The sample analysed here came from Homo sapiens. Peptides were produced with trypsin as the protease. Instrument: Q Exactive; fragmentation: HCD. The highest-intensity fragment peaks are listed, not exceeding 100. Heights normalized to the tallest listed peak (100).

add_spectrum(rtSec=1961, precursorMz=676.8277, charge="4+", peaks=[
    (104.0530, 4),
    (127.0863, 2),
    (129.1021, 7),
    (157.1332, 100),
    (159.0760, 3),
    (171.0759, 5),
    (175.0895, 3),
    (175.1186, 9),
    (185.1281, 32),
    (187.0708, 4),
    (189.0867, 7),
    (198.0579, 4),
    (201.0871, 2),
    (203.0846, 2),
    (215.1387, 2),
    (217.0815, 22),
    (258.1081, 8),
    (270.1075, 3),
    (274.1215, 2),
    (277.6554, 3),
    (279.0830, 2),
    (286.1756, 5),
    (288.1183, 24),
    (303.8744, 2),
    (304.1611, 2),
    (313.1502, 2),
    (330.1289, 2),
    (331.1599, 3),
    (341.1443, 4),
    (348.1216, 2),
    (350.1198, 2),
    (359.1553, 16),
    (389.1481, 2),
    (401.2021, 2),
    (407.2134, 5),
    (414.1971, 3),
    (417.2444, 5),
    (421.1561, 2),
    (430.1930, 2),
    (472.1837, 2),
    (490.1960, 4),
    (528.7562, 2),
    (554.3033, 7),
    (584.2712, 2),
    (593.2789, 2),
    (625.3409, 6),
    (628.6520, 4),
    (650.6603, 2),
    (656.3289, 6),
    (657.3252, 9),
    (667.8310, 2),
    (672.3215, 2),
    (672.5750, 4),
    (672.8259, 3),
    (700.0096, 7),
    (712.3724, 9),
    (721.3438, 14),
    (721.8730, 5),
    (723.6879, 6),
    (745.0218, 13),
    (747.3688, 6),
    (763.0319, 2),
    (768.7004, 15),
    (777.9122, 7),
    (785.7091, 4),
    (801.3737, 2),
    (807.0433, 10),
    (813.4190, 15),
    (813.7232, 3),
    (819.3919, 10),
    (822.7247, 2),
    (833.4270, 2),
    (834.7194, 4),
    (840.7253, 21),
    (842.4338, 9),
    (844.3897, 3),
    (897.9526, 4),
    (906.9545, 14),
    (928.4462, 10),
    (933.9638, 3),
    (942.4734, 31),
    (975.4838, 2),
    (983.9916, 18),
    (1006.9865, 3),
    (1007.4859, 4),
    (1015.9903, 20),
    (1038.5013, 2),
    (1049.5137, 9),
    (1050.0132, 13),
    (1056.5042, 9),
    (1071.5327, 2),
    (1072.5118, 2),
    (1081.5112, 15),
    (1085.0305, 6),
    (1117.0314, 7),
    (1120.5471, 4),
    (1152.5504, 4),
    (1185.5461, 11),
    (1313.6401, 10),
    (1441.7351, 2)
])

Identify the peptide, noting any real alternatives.
AITDAAMM(ox)AEELKKEQDTSAHLER
Assignment confidence: highly likely
Other candidates: AITDAAM(ox)MAEELKKEQDTSAHLER (less likely)
Positional isomers that this scan does not fully resolve.

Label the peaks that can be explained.
ion	m/z
y1	175.1186
y2	304.1611
y3	417.2444
y4	554.3033
y4^2+	277.6554
y5	625.3409
y6	712.3724
y7	813.4190
y7^2+	407.2134
y8	928.4462
y9	1056.5042
y9^2+	528.7562
y10	1185.5461
y10^2+	593.2789
y11	1313.6401
y11^2+	657.3252
y12	1441.7351
y13^2+	777.9122
y14^2+	842.4338
y15^2+	906.9545
y16^2+	942.4734
y16^3+	628.6520
y17^2+	1015.9903
y18^2+	1081.5112
y18^3+	721.3438
y19^2+	1117.0314
y19^3+	745.0218
y20^2+	1152.5504
y20^3+	768.7004
y21^3+	807.0433
y22^3+	840.7253
b2	185.1281
b3	286.1756
b4	401.2021
y9-H2O	1038.5013
y10-H2O^2+	584.2712
y14-H2O^2+	833.4270
y15-H2O^2+	897.9526
y16-NH3^2+	933.9638
y17-CH4SO^2+	983.9916
y17-H2O^2+	1006.9865
y17-NH3^2+	1007.4859
y18-CH4SO^2+	1049.5137
y18-H2O^2+	1072.5118
y19-CH4SO^2+	1085.0305
y20-CH4SO^2+	1120.5471
a2	157.1332
precursor-H2O^4+	672.3215
precursor-NH3^4+	672.5750
int. SA	159.0760
int. TS-H2O	171.0759
int. AM-CO	175.0895
int. DA	187.0708
int. TS	189.0867
int. AE	201.0871
int. AM	203.0846
int. IT	215.1387
int. TD	217.0815
int. EQ	258.1081
int. TDA-H2O	270.1075
int. AAM	274.1215
int. MM(ox)	279.0830
int. TDA	288.1183
int. AEE	330.1289
int. M(ox)AE	348.1216
int. AMM(ox)	350.1198
int. TDAA	359.1553
int. DAAM	389.1481
int. AAMM(ox)	421.1561
imm M	104.0530
precursor-NH3^4+ isotope	672.8259
y18-CH4SO^2+ isotope	1050.0132

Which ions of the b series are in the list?
b2, b3 and b4.